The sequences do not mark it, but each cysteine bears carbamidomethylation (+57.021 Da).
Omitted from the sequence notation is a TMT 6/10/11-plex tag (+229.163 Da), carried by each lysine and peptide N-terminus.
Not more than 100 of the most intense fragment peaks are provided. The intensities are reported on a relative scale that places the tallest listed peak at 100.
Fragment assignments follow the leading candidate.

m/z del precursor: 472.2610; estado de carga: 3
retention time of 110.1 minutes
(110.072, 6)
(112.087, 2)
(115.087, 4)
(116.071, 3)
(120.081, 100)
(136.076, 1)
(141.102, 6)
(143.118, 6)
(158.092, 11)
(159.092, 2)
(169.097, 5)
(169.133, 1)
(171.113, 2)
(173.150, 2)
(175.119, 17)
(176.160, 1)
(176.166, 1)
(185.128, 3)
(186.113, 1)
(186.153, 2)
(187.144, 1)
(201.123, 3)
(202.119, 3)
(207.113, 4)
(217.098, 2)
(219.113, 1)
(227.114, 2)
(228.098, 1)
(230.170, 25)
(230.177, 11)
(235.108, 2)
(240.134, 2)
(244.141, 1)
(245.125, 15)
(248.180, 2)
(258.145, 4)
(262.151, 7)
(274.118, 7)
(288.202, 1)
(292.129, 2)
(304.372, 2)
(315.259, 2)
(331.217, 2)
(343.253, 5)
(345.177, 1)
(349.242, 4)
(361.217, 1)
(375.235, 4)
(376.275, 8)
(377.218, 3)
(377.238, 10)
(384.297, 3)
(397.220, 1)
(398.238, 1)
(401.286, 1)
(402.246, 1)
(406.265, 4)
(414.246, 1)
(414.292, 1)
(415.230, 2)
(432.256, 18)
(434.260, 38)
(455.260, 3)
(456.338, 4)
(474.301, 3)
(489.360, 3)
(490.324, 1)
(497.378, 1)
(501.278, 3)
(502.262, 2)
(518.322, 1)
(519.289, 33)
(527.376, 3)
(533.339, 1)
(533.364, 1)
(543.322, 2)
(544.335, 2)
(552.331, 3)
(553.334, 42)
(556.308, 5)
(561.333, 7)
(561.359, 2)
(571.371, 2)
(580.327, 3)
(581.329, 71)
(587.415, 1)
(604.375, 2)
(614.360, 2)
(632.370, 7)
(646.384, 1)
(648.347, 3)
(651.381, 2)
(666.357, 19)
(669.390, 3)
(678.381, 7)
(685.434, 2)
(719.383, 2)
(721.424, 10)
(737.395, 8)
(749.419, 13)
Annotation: y1+ +R = 175.119, y2+ +S = 262.151, y3+ +I = 375.235, y4+ +G = 432.256, y5+ +S = 519.289, y6+ +F = 666.357, y7+ +A = 737.395, b1+ +F = 377.238, b2+ +G = 434.260, b3+ +F = 581.329, b4+ +P = 678.381, b5+ +A = 749.419, y1-NH3+ = 158.092, y2-H2O+ = 244.141, y2-NH3+ = 245.125, y4-H2O+ = 414.246, y4-NH3+ = 415.230, y5-H2O+ = 501.278, y5-NH3+ = 502.262, y6-H2O+ = 648.347, y7-H2O+ = 719.383, a1+ = 349.242, a2+ = 406.265, a3+ = 553.334, a5+ = 721.424, int(PA-CO) = 141.102, int(GI-CO) = 143.118, int(PA) = 169.097, int(GI) = 171.113, int(IS) = 201.123, int(FS-CO) = 207.113, int(FS-H2O) = 217.098, int(AF) = 219.113, int(FS) = 235.108, int(SGI-H2O) = 240.134, int(SGI) = 258.145, int(FSG-H2O) = 274.118, int(FSG) = 292.129, int(SGIS) = 345.177, immonium R-NH3 = 112.087, immonium F = 120.081, tag ion = 230.170
First choice: FGFPAFSGISR [near certain]
PTMs: only the fixed ones
Elemental formula: C65[13C]4H100N15[15N]O16
Matched intensity: 77%
Protein match: Biliverdin reductase A (BLVRA, P53004)
Protein positions: 162-172
Protein's organism: Homo sapiens
Residues the ladder does not order: none

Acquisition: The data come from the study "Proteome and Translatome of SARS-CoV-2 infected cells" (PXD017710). Sample source (organism): Homo sapiens. Experimental condition: run type: fraction series; material: cells; fraction: 8. Proteins were digested with trypsin. Fragment spectra were generated by HCD and measured on Q Exactive HF.